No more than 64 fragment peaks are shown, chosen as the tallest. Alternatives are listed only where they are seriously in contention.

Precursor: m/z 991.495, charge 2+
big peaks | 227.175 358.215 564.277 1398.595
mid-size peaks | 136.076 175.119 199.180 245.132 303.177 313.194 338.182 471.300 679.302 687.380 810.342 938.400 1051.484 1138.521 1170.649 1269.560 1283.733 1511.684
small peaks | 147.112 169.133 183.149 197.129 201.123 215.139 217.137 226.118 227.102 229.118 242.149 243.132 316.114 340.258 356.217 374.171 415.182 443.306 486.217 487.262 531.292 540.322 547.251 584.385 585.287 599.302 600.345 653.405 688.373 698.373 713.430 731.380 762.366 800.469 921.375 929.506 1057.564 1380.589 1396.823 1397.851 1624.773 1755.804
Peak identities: 175.119 y1 +R | 338.182 y2 +Y | 564.277 y4 +PE | 679.302 y5 +D | 810.342 y6 +M | 938.400 y7 +Q | 1051.484 y8 +L | 1138.521 y9 +S | 1269.560 y10 +M | 1398.595 y11 +E | 1511.684 y12 +I | 1624.773 y13 +L | 1755.804 y14 +M | 227.175 b2 +LL | 358.215 b3 +M | 471.300 b4 +L | 584.385 b5 +I | 713.430 b6 +E | 547.251 y4-NH3 | 921.375 y7-NH3 | 1380.589 y11-H2O | 199.180 a2 | 443.306 a4 | 201.123 int SL | 215.139 int IE-CO | 217.137 int LM-CO | 227.102 int PE | 242.149 int LQ | 243.132 int IE | 245.132 int LM | 356.217 int LIE | 374.171 int IEM | 136.076 immonium Y
First choice: LLMLIEMSLQMDPEYR
Confidence in the match: confident
Mods: none; Formula: C87H144N20O26S3; Calculated mass: 1980.9723 Da; Explained intensity: 74%; Bonds covered: 13 of 15; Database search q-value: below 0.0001; Source protein: Vesicle-fusing ATPase (Nsf, P46460); Species: Mus musculus; Order not shown by the fragments: P13-E14

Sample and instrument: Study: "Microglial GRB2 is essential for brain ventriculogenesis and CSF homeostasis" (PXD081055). The sample comes from Mus musculus. Experimental condition: material: whole brain; genotype: wild type (Grb2 fl/fl control). The digest was prepared with trypsin. Fragmentation by HCD; spectra measured on Q Exactive Plus.